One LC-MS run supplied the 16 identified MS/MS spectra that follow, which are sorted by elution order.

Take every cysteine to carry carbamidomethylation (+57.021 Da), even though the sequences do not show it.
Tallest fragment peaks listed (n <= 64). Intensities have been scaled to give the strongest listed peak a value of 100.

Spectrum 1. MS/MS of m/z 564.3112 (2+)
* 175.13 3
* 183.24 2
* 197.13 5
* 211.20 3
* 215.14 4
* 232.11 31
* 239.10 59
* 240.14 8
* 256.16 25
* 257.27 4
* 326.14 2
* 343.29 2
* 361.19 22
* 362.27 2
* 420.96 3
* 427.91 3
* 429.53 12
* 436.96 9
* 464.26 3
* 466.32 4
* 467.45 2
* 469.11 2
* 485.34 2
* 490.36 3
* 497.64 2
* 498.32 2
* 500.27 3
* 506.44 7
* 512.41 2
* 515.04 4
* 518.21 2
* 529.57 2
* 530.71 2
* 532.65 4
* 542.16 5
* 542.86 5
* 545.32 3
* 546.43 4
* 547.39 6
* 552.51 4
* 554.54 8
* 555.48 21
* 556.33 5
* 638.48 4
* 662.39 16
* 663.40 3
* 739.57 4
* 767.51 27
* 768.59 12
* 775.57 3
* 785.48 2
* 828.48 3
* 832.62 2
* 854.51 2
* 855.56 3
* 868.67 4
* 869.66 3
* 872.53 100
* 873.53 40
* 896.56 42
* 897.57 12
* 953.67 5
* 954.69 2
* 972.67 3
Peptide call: VRPITAEEGR 99%
Ion assignments: 175.13 y1, 232.11 y2, 361.19 y3, 490.36 y4, 662.39 y6, 775.57 y7, 872.53 y8, 436.96 y8^2, 256.16 b2, 466.32 b4, 638.48 b6, 767.51 b7, 896.56 b8, 953.67 b9, 215.14 y2-NH3, 343.29 y3-H2O, 854.51 y8-H2O, 855.56 y8-NH3, 239.10 b2-NH3, 555.48 precursor-H2O^2, 362.27 y3+i, 663.40 y6+i, 768.59 b7+i, 873.53 y8+i, 897.57 b8+i, 954.69 b9+i

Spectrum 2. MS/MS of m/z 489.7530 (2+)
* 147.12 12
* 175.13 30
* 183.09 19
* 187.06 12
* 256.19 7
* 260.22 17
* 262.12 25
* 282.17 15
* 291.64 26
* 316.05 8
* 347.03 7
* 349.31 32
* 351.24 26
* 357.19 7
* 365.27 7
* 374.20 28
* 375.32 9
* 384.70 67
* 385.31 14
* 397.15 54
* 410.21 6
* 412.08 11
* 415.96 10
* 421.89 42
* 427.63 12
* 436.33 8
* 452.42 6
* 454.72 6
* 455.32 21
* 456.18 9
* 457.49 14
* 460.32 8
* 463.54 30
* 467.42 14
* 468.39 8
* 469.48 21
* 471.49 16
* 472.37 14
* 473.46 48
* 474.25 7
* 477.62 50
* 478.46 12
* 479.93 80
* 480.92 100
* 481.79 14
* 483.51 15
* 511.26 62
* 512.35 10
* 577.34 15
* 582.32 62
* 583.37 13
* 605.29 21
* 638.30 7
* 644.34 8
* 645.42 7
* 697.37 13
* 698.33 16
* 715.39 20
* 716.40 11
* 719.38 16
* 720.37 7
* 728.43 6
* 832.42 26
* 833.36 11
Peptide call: [Gln->pyro-Glu]-QVADAHNLK 99%
Ion assignments: 147.12 y1, 260.22 y2, 374.20 y3, 511.26 y4, 256.19 y4^2, 582.32 y5, 291.64 y5^2, 697.37 y6, 349.31 y6^2, 384.70 y7^2, 282.17 b3, 397.15 b4, 605.29 b6, 719.38 b7, 832.42 b8, 357.19 y3-NH3, 183.09 a2, 480.92 precursor-H2O^2, 375.32 y3+i, 512.35 y4+i, 583.37 y5+i, 720.37 b7+i, 833.36 b8+i

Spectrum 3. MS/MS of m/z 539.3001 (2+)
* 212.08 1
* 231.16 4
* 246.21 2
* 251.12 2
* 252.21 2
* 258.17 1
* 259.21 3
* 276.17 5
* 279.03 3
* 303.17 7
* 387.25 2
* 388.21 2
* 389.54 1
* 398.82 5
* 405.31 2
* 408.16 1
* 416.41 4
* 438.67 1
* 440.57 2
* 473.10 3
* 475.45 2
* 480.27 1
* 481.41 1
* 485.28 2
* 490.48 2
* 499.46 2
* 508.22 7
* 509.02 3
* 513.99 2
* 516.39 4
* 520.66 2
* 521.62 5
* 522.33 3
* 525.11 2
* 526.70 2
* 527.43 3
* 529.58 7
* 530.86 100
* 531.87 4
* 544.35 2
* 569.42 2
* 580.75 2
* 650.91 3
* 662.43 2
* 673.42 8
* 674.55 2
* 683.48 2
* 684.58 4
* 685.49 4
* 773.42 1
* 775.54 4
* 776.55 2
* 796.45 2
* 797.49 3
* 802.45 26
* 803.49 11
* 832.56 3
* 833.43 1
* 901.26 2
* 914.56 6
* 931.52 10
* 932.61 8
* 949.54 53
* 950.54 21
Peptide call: KFEEQLGVK 99%
Ion assignments: 303.17 y3, 416.41 y4, 673.42 y6, 802.45 y7, 949.54 y8, 475.45 y8^2, 276.17 b2, 405.31 b3, 775.54 b6, 832.56 b7, 931.52 b8, 527.43 y5-NH3, 259.21 b2-NH3, 388.21 b3-NH3, 516.39 b4-H2O, 914.56 b8-NH3, 674.55 y6+i, 776.55 b6+i, 803.49 y7+i, 833.43 b7+i, 950.54 y8+i

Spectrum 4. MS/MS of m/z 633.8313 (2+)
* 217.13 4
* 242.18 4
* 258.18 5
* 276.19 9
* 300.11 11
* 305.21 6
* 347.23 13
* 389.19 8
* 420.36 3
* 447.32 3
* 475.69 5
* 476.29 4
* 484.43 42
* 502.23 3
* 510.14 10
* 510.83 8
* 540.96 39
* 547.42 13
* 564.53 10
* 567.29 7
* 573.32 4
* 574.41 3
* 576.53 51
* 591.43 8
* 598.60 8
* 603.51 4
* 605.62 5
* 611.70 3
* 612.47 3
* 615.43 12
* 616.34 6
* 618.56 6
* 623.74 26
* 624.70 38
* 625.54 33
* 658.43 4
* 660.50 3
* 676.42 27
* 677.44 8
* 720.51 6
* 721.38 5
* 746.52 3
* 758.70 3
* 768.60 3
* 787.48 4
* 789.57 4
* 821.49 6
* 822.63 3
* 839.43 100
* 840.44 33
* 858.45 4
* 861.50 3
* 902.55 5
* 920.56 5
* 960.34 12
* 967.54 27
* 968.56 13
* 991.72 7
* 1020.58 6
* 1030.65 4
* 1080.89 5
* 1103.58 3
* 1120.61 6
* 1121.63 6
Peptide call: DALKYETVAEK 99%
Ion assignments: 276.19 y2, 347.23 y3, 547.42 y5, 676.42 y6, 839.43 y7, 420.36 y7^2, 967.54 y8, 484.43 y8^2, 540.96 y9^2, 576.53 y10^2, 300.11 b3, 591.43 b5, 720.51 b6, 920.56 b8, 1120.61 b10, 258.18 y2-H2O, 658.43 y6-H2O, 573.32 b5-H2O, 902.55 b8-H2O, 1103.58 b10-NH3, 624.70 precursor-H2O^2, 677.44 y6+i, 840.44 y7+i, 968.56 y8+i

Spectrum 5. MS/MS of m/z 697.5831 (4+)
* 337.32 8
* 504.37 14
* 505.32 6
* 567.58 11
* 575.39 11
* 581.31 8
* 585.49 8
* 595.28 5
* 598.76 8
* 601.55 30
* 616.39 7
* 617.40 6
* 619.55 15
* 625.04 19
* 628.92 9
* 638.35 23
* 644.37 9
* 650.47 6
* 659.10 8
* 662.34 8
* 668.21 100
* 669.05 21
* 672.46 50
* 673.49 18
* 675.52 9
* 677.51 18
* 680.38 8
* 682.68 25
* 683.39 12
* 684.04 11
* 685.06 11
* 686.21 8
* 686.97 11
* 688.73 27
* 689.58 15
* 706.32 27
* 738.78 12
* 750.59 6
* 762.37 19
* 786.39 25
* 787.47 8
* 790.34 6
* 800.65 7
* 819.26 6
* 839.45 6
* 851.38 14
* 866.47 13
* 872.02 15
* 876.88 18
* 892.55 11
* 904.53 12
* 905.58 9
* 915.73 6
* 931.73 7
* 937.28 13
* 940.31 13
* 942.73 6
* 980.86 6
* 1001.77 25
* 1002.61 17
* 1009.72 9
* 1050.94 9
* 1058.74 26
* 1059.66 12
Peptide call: RLSMTVSEMHDRQETAENPATLDR 99%
Ion assignments: 504.37 y4, 575.39 y5, 672.46 y6, 786.39 y7, 915.73 y8, 876.88 y15^2, 942.73 y16^2, 628.92 y16^3, 1050.94 y18^2, 904.53 b8, 644.37 b11^2, 937.28 b16^2, 1001.77 b17^2, 668.21 b17^3, 1058.74 b18^2, 505.32 y4+i, 673.49 y6+i, 787.47 y7+i, 905.58 b8+i

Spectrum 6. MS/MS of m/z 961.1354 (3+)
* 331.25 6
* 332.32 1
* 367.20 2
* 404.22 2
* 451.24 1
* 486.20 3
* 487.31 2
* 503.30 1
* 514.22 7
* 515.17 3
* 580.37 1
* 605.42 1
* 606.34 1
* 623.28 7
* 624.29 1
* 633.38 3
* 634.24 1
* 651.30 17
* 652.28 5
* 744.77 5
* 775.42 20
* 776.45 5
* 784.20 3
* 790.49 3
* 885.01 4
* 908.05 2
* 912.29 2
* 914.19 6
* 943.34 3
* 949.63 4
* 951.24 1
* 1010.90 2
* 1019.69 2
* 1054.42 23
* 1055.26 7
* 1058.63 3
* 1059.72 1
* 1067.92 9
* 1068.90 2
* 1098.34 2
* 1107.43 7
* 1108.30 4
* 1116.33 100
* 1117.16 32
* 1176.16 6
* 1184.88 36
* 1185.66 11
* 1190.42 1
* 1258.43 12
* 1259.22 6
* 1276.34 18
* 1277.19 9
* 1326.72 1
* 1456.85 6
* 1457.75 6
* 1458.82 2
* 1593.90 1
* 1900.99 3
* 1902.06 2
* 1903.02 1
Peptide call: AASHFHPPSSSLSLFTRPADSQGGDVGR 90%
Ion assignments: 331.25 y3, 503.30 y5, 775.42 y8, 1067.92 y21^2, 1116.33 y22^2, 1184.88 y23^2, 1258.43 y24^2, 885.01 y25^3, 367.20 b4, 514.22 b5, 651.30 b6, 1054.42 b20^2, 1276.34 b25^2, 943.34 y10-H2O, 633.38 b6-H2O, 623.28 a6, 515.17 b5+i, 634.24 b6-H2O+i, 652.28 b6+i, 776.45 y8+i

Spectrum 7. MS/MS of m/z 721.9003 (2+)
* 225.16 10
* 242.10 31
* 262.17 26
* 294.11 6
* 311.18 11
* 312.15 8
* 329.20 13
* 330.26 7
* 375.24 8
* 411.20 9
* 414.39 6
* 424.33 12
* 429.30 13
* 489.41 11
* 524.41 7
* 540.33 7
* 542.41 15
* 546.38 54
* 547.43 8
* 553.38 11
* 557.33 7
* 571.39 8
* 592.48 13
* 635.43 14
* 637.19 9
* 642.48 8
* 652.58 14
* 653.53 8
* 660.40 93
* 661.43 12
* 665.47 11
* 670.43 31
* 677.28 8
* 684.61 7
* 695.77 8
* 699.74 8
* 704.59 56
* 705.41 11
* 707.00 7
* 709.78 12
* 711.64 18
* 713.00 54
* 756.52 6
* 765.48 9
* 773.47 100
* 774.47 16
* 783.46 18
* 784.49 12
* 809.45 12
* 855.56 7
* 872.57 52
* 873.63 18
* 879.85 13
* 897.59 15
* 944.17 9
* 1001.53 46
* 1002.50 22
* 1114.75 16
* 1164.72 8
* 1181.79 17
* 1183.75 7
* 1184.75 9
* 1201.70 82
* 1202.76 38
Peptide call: IQSLEVLNGNISR 99%
Ion assignments: 262.17 y2, 375.24 y3, 489.41 y4, 546.38 y5, 660.40 y6, 773.47 y7, 872.57 y8, 1001.53 y9, 1114.75 y10, 1201.70 y11, 665.47 y12^2, 242.10 b2, 329.20 b3, 571.39 b5, 670.43 b6, 783.46 b7, 897.59 b8, 1181.79 b11, 756.52 y7-NH3, 855.56 y8-NH3, 1183.75 y11-H2O, 592.48 y11-H2O^2, 225.16 b2-NH3, 311.18 b3-H2O, 424.33 b4-H2O, 553.38 b5-H2O, 765.48 b7-H2O, 1164.72 b11-NH3, 414.39 a4, 713.00 precursor-H2O^2, 547.43 y5+i, 661.43 y6+i, 774.47 y7+i, 873.63 y8+i, 1002.50 y9+i, 1202.76 y11+i

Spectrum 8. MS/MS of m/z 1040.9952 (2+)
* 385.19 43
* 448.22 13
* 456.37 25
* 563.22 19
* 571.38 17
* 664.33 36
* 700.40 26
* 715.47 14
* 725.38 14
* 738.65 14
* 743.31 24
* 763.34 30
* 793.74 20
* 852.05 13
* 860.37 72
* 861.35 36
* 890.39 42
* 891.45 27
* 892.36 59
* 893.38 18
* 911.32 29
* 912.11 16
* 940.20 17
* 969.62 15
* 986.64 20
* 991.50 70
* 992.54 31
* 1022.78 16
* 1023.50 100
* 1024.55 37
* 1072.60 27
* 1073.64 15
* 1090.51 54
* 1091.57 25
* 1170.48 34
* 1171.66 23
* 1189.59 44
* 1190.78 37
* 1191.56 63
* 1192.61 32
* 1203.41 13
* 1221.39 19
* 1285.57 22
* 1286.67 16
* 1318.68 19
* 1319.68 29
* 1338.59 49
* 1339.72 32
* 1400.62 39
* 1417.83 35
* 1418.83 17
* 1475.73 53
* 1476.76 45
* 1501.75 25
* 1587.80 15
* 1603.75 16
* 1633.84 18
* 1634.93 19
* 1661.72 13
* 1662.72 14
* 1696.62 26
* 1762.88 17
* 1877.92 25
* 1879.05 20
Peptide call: SGSFVQHFTVVEVTDEDGK 99%
Ion assignments: 448.22 y4, 563.22 y5, 664.33 y6, 763.34 y7, 892.36 y8, 991.50 y9, 1090.51 y10, 1191.56 y11, 1338.59 y12, 1475.73 y13, 738.65 y13^2, 1603.75 y14, 852.05 y15^2, 743.31 b7, 890.39 b8, 1189.59 b11, 1318.68 b12, 1417.83 b13, 1633.84 b15, 1762.88 b16, 1877.92 b17, 725.38 b7-H2O, 1400.62 b13-NH3, 1501.75 b14-NH3, 1072.60 b10-H2O or y10-H2O, 891.45 b8+i, 893.38 y8+i, 992.54 y9+i, 1091.57 y10+i, 1190.78 b11+i, 1192.61 y11+i, 1339.72 y12+i, 1418.83 b13+i, 1476.76 y13+i, 1634.93 b15+i, 1879.05 b17+i

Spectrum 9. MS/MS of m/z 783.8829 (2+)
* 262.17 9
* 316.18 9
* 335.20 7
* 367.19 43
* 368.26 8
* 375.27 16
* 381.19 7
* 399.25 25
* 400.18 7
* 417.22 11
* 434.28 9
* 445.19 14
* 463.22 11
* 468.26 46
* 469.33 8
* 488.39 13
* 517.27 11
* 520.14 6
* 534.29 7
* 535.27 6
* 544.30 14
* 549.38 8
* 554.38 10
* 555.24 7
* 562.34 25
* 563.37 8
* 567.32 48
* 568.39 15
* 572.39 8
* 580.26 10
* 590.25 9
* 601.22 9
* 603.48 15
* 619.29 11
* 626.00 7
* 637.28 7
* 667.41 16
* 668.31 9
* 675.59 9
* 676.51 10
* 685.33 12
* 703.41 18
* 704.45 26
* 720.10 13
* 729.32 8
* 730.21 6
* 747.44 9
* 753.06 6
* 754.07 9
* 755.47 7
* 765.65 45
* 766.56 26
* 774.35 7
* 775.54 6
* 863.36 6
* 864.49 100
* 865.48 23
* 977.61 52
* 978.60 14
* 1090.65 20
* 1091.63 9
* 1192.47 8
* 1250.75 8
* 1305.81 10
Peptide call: GASTCLICTDILSR 99%
Ion assignments: 262.17 y2, 375.27 y3, 488.39 y4, 603.48 y5, 704.45 y6, 864.49 y7, 977.61 y8, 1090.65 y9, 1250.75 y10, 626.00 y10^2, 676.51 y11^2, 720.10 y12^2, 755.47 y13^2, 590.25 b6, 703.41 b7, 863.36 b8, 1192.47 b11, 1305.81 b12, 572.39 b6-H2O, 685.33 b7-H2O, 562.34 a6, 865.48 y7+i, 978.60 y8+i, 1091.63 y9+i

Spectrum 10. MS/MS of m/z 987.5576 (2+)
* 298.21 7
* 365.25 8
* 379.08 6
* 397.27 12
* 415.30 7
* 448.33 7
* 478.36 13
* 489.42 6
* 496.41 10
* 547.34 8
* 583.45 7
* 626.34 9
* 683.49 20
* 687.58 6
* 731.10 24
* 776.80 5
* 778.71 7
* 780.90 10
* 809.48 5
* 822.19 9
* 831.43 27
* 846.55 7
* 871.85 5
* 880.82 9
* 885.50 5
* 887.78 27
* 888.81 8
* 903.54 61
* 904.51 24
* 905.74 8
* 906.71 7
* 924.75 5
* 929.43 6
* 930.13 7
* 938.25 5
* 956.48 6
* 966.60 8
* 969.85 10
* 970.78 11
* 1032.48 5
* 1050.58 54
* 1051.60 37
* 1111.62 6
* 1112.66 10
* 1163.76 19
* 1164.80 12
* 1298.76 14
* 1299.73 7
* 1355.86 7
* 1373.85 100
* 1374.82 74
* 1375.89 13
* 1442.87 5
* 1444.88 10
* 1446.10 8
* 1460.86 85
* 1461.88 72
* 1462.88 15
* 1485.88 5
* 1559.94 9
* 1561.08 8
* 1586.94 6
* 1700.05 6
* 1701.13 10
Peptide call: VTITVSPLLFGYGHTIQK 99%
Ion assignments: 489.42 y4, 626.34 y5, 683.49 y6, 846.55 y7, 903.54 y8, 1050.58 y9, 1163.76 y10, 1373.85 y12, 687.58 y12^2, 1460.86 y13, 731.10 y13^2, 1559.94 y14, 780.90 y14^2, 831.43 y15^2, 887.78 y16^2, 938.25 y17^2, 415.30 b4, 924.75 b9, 1485.88 b14, 1586.94 b15, 1700.05 b16, 885.50 y8-H2O, 1032.48 y9-H2O, 1355.86 y12-H2O, 1442.87 y13-H2O, 822.19 y15-H2O^2, 397.27 b4-H2O, 496.41 b5-H2O, 583.45 b6-H2O, 904.51 y8+i, 1051.60 y9+i, 1164.80 y10+i, 1374.82 y12+i, 1461.88 y13+i, 1561.08 y14+i

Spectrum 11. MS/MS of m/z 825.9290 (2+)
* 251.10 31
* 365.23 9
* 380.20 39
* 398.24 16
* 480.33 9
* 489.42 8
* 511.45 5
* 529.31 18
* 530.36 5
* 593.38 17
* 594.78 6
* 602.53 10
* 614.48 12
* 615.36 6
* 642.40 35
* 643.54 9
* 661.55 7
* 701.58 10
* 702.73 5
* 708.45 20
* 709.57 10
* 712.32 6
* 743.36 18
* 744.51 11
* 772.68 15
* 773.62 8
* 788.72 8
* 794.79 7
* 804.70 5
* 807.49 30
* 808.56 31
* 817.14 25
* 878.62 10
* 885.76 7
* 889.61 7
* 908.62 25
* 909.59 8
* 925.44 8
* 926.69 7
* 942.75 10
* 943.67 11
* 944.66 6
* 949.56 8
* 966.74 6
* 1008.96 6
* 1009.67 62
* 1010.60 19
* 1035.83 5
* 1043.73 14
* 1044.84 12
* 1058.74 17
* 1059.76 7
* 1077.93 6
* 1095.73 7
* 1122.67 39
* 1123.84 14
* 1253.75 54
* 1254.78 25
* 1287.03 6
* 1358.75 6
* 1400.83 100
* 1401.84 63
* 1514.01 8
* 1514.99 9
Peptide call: HLFMLTTVDIDAFK 99%
Ion assignments: 365.23 y3, 480.33 y4, 593.38 y5, 708.45 y6, 807.49 y7, 908.62 y8, 1009.67 y9, 1122.67 y10, 1253.75 y11, 1400.83 y12, 1514.01 y13, 251.10 b2, 398.24 b3, 529.31 b4, 642.40 b5, 743.36 b6, 943.67 b8, 1058.74 b9, 380.20 b3-H2O, 511.45 b4-H2O, 614.48 a5, 817.14 precursor-H2O^2, 530.36 b4+i, 643.54 b5+i, 709.57 y6+i, 744.51 b6+i, 909.59 y8+i, 944.66 b8+i, 1010.60 y9+i, 1059.76 b9+i, 1123.84 y10+i, 1254.78 y11+i, 1401.84 y12+i

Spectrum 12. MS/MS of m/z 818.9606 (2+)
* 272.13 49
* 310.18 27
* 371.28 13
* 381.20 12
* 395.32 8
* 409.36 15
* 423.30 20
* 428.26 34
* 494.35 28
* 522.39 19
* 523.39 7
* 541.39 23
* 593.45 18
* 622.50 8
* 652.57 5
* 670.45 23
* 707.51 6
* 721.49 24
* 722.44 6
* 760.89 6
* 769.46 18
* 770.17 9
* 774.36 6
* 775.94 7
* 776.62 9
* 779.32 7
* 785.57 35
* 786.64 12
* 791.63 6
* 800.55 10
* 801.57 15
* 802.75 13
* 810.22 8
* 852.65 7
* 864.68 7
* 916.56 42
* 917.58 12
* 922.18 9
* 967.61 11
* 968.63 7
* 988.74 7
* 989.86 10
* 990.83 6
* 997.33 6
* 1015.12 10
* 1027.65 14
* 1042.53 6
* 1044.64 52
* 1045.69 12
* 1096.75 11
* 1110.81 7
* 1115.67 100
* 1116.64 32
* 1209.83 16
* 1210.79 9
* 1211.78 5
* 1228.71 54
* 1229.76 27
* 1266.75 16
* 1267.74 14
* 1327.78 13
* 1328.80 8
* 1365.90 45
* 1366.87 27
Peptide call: VPLVLAQMDELGVPR 99%
Ion assignments: 272.13 y2, 371.28 y3, 428.26 y4, 541.39 y5, 670.45 y6, 785.57 y7, 916.56 y8, 1044.64 y9, 1115.67 y10, 1228.71 y11, 1327.78 y12, 769.46 y14^2, 310.18 b3, 409.36 b4, 522.39 b5, 593.45 b6, 721.49 b7, 852.65 b8, 967.61 b9, 1096.75 b10, 1209.83 b11, 1266.75 b12, 1365.90 b13, 652.57 y6-H2O, 1027.65 y9-NH3, 494.35 a5, 810.22 precursor-H2O^2, 722.44 b7+i, 786.64 y7+i, 917.58 y8+i, 968.63 b9+i, 1045.69 y9+i, 1116.64 y10+i, 1210.79 b11+i, 1229.76 y11+i, 1267.74 b12+i, 1328.80 y12+i, 1366.87 b13+i

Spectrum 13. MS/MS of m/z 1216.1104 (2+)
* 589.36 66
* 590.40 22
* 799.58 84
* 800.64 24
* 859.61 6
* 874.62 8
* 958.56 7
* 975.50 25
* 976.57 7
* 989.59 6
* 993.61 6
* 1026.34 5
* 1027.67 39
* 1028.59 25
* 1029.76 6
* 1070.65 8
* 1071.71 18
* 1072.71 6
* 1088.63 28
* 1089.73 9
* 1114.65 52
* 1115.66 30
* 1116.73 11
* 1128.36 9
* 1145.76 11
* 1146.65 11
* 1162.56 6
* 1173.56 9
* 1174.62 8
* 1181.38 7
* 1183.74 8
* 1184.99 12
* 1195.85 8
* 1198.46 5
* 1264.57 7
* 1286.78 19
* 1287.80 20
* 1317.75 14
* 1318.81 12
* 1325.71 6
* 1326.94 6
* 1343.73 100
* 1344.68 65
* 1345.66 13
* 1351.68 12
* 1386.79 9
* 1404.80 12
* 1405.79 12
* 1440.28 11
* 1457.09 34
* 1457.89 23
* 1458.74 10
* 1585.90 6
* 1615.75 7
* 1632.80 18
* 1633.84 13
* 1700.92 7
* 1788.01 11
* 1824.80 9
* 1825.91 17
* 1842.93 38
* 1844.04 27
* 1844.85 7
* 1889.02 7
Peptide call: VMVVDTSNEIGGDSPMPLPFLGR 90%
Ion assignments: 589.36 y5, 799.58 y7, 1027.67 y9, 1114.65 y10, 1286.78 y12, 1343.73 y13, 1585.90 y15, 975.50 b9, 1088.63 b10, 1145.76 b11, 1317.75 b13, 1404.80 b14, 1632.80 b16, 1842.93 b18, 1325.71 y13-H2O, 958.56 b9-NH3, 1070.65 b10-H2O, 1071.71 b10-NH3, 1386.79 b14-H2O, 1615.75 b16-NH3, 1825.91 b18-NH3, 590.40 y5+i, 800.64 y7+i, 976.57 b9+i, 1028.59 y9+i, 1072.71 b10-NH3+i, 1089.73 b10+i, 1115.66 y10+i, 1318.81 b13+i, 1344.68 y13+i, 1405.79 b14+i, 1633.84 b16+i, 1844.04 b18+i

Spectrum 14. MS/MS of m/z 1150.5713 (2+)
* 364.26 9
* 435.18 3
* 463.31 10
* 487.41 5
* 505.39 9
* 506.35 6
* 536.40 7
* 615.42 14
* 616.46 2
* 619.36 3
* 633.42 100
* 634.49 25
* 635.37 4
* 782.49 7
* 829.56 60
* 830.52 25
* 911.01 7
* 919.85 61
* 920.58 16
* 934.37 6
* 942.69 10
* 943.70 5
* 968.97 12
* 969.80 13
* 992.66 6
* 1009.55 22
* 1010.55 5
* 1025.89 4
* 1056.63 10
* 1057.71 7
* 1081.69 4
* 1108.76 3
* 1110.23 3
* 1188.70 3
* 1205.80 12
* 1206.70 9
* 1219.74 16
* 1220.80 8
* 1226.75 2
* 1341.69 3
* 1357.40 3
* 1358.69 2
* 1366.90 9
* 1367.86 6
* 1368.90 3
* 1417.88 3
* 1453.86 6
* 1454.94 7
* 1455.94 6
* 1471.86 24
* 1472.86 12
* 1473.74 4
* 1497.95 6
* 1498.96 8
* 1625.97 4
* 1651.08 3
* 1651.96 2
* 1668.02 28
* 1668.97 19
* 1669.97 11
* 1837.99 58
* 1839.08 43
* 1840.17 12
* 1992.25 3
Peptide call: SYLVPDQMFYNIPVPPEYK 99%
Ion assignments: 536.40 y4, 633.42 y5, 829.56 y7, 942.69 y8, 1056.63 y9, 1219.74 y10, 1366.90 y11, 1497.95 y12, 1625.97 y13, 1837.99 y15, 919.85 y15^2, 968.97 y16^2, 1025.89 y17^2, 364.26 b3, 463.31 b4, 1081.69 b9, 1358.69 b11, 1471.86 b12, 1668.02 b14, 615.42 y5-H2O, 1226.75 b10-H2O, 1341.69 b11-NH3, 1453.86 b12-H2O, 634.49 y5+i, 830.52 y7+i, 943.70 y8+i, 1057.71 y9+i, 1220.80 y10+i, 1367.86 y11+i, 1472.86 b12+i, 1668.97 b14+i, 1839.08 y15+i

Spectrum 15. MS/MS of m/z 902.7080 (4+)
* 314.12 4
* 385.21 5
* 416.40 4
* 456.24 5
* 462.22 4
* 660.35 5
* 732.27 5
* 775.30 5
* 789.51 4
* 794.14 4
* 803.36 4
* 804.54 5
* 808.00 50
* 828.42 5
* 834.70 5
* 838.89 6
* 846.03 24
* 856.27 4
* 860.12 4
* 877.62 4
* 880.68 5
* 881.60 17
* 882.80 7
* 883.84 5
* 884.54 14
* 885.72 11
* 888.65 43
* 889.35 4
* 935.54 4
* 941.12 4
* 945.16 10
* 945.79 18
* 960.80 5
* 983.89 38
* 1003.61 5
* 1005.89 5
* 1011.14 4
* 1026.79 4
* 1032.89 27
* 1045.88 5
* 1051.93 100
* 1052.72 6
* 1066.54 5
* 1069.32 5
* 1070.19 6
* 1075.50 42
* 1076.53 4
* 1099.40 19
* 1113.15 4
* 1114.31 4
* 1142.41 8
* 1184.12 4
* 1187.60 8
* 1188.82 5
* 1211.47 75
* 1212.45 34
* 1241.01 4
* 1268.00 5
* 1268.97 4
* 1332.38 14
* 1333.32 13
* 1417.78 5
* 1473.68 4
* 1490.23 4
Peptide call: LAEAAGFDGIEIPVSEGALLHNFLSPAVNDRNDR 90%
Ion assignments: 789.51 y6, 884.54 y15^2, 941.12 y16^2, 1113.15 y20^2, 1211.47 y22^2, 808.00 y22^3, 1332.38 y24^2, 983.89 y27^3, 1032.89 y28^3, 1051.93 y29^3, 1075.50 y30^3, 314.12 b3, 385.21 b4, 456.24 b5, 660.35 b7, 775.30 b8, 1187.60 b12, 888.65 y7 or y24^3

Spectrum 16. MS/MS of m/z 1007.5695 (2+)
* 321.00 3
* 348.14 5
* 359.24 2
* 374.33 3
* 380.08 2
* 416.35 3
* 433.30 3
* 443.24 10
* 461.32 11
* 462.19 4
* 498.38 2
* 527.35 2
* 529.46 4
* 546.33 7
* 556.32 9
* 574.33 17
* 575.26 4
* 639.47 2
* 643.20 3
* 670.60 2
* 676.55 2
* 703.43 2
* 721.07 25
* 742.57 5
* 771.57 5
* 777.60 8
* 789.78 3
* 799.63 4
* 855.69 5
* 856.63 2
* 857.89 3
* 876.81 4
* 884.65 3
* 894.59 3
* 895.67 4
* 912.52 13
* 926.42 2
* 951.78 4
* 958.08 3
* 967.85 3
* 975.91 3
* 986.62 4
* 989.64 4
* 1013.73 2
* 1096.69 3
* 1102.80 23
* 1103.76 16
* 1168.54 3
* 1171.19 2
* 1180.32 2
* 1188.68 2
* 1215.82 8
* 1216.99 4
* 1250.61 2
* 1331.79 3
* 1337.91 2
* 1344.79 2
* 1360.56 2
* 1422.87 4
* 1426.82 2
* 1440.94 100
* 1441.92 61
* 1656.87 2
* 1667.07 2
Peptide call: SMELLPQLTPLDVAFVLK 90%
Ion assignments: 676.55 y6, 1102.80 y10, 1215.82 y11, 1440.94 y13, 721.07 y13^2, 777.60 y14^2, 1667.07 y15, 348.14 b3, 461.32 b4, 574.33 b5, 799.63 b7, 912.52 b8, 1013.73 b9, 1422.87 y13-H2O, 443.24 b4-H2O, 556.32 b5-H2O, 894.59 b8-H2O, 895.67 b8-NH3, 433.30 a4, 546.33 a5, 771.57 a7, 884.65 a8, 462.19 b4+i, 575.26 b5+i, 1103.76 y10+i, 1216.99 y11+i, 1441.92 y13+i

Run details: The sample material stems from Trypanosoma brucei brucei TREU927. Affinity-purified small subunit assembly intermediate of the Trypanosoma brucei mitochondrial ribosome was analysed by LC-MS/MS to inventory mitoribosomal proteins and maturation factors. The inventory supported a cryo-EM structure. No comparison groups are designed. Cleaved with trypsin. Spectra were acquired on LTQ Orbitrap Elite. Fragment masses are of low resolution, good to about 0.5 m/z.